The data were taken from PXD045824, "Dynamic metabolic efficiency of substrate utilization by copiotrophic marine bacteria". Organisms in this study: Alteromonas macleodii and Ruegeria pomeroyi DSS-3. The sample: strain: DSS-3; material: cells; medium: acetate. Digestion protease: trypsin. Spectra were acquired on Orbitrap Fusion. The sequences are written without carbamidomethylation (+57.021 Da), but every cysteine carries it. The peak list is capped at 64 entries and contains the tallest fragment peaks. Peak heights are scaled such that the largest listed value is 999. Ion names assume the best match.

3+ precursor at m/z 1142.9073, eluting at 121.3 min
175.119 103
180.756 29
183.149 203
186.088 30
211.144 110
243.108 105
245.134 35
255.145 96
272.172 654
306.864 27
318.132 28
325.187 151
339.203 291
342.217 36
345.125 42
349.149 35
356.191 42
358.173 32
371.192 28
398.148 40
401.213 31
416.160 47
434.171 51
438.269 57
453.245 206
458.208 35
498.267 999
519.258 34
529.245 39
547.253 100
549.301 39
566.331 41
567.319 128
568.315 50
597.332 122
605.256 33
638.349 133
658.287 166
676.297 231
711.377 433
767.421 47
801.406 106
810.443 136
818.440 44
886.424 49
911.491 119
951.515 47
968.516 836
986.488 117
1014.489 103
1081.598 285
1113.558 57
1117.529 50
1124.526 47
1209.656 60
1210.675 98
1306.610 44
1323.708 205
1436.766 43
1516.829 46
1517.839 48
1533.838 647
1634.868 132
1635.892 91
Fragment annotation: 175.119 y(1); 183.149 int. PI-CO; 186.088 int. GQ; 211.144 int. PI; 243.108 int. NQ; 245.134 int. ML; 255.145 y(2)-NH3; 272.172 y(2); 325.187 int. PIN; 339.203 int. PIQ; 349.149 int. YGQ; 356.191 y(6)^2; 401.213 y(3); 416.160 b(5)-H2O; 434.171 b(5); 438.269 int. PIQV; 453.245 int. PINQ; 458.208 int. QMTP; 498.267 y(4); 519.258 a(6); 529.245 b(6)-H2O; 547.253 b(6); 566.331 int. PINQI; 597.332 y(5); 638.349 int. PIQVEA; 658.287 b(7)-H2O; 676.297 b(7); 711.377 y(6); 767.421 y(14)^2; 810.443 y(7); 886.424 b(9); 911.491 y(8); 968.516 y(9); 1014.489 b(10); 1081.598 y(10); 1113.558 b(11); 1209.656 y(11); 1323.708 y(12); 1436.766 y(13); 1516.829 y(14)-NH3; 1517.839 y(14)-NH3 13C; 1533.838 y(14); 1634.868 y(15)
First choice: ASGSMLEPIQVEAYGQMTPINQIGTVNVPEPR
Reliability: firm, 99%
Calculated mass: 3425.6959 Da; Intensity explained: 86%